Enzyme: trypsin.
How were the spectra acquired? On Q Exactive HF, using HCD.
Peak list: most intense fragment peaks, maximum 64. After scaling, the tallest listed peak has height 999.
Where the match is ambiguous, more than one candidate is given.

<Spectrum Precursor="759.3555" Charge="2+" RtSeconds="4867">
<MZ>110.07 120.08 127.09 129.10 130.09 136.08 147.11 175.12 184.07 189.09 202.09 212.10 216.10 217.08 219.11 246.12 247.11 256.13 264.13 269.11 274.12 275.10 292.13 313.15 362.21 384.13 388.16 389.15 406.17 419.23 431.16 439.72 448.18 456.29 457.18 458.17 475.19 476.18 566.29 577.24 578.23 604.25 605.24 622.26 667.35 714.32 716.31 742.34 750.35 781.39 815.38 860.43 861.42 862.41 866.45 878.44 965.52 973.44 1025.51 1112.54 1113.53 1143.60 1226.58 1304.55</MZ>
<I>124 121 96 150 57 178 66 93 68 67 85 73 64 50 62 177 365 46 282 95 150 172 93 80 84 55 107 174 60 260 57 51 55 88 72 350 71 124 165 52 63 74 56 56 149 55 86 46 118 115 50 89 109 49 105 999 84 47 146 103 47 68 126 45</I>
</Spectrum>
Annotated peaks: 175.12 (y1 +R); 716.31 (y5); 815.38 (y6 +V); 973.44 (y8 +SA); 1112.54 (b10); 750.35 (prec-18(2+)); 120.08 (F immonium); 136.08 (Y immonium)
Match: LTSENSAVYFC(cam)AR, moderate, 65%; else other, very low, 35%